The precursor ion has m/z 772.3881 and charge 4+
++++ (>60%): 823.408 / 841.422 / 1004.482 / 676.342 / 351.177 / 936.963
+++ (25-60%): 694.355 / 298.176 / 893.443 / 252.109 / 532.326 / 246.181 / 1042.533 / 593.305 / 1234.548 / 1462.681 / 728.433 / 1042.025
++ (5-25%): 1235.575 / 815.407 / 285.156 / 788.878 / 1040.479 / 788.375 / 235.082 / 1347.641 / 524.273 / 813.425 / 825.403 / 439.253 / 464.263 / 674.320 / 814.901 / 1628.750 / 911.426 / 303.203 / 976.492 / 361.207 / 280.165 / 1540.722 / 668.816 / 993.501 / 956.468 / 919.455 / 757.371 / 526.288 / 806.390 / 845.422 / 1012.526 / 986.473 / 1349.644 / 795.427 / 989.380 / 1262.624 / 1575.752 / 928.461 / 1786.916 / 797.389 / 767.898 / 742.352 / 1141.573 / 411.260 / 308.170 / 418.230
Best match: NHVLETFYPISPIIDLH[Carbamidomethyl]EC[Carbamidomethyl]NIYDVK
Match confidence: strong
Backbone bonds with an ion: 19 of 24; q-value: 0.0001; Precursor neutral mass: 3085.523 Da
Peak annotations: 235.082 = b2-NH3 | 246.181 = y2 | 252.109 = b2 | 280.165 = internal PIS-H2O | 298.176 = internal PIS | 308.170 = internal LH[Carbamidomethyl] | 351.177 = b3 | 361.207 = y3 | 411.260 = internal ISPI | 439.253 = internal PIID | 464.263 = b4 | 524.273 = y4 | 593.305 = b5 | 674.320 = y10++ | 676.342 = b6-H2O | 694.355 = b6 | 788.375 = y12++ | 788.878 = y12++ 13C | 813.425 = a7 | 823.408 = b7-H2O | 841.422 = b7 | 893.443 = y14++ | 911.426 = y7 | 928.461 = y15-NH3++ | 936.963 = y15++ | 976.492 = a8 | 986.473 = b8-H2O | 993.501 = y16++ | 1004.482 = b8 | 1040.479 = y8 | 1042.025 = y17++ | 1042.533 = y17++ 13C | 1234.548 = y9 | 1347.641 = y10 | 1462.681 = y11 | 1575.752 = y12

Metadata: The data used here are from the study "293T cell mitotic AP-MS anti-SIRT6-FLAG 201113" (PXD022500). Organism of origin: Homo sapiens. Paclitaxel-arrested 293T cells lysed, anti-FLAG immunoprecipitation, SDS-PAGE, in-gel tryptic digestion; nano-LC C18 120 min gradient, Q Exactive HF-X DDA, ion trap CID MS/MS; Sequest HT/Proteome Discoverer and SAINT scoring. Digestion was done with trypsin. These are HCD spectra.